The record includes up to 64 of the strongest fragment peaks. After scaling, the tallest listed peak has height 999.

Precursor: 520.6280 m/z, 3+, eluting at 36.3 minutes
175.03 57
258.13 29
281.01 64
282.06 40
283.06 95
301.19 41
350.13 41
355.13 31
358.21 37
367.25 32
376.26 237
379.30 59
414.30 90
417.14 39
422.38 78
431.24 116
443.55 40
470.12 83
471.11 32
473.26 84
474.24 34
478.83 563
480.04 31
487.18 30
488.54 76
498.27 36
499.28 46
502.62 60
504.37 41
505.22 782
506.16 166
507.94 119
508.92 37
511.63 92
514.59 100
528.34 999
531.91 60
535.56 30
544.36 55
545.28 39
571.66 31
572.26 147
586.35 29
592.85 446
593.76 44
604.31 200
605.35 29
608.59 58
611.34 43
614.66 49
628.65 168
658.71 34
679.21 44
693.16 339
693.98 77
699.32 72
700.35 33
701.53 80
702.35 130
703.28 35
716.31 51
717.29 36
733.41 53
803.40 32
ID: K[TMT6plex]DPEQEVEK[TMT6plex]
Probability: 0.60
Not ruled out: [TMT6plex]-KDPEQEVEK[TMT6plex] (0.30)
Localization is not certain.
Source protein: Serrate RNA effector molecule homolog (SRRT, Q9BXP5)
Matched peaks (best match): 350.13 -> b4++, 367.25 -> y4++, 376.26 -> y1+, 414.30 -> b5++, 431.24 -> y5++, 473.26 -> b2+, 474.24 -> b2+ M+1, 478.83 -> b6++, 505.22 -> y2+, 506.16 -> y2+ M+1, 514.59 -> precursor-H2O+++, 528.34 -> b7++, 544.36 -> y7++, 586.35 -> y3-H2O+, 592.85 -> b8++, 604.31 -> y3+, 605.35 -> y3+ M+1, 699.32 -> b4+, 700.35 -> b4+ M+1, 733.41 -> y4+

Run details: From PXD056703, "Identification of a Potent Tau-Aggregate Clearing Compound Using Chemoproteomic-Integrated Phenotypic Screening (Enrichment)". Organism: Homo sapiens. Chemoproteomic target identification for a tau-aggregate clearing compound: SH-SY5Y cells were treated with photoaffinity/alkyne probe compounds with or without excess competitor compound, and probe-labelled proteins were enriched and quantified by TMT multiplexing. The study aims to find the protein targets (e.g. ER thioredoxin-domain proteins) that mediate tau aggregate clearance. Sample conditions: strain: SH-SY5Y; material: cell lysate; extract: streptavidin enrichment of probe-labelled proteins. The protease used was trypsin. Peptides were fragmented with CID and the spectra were recorded on Orbitrap Fusion Lumos. MS2 resolution: low (0.5 m/z tolerance).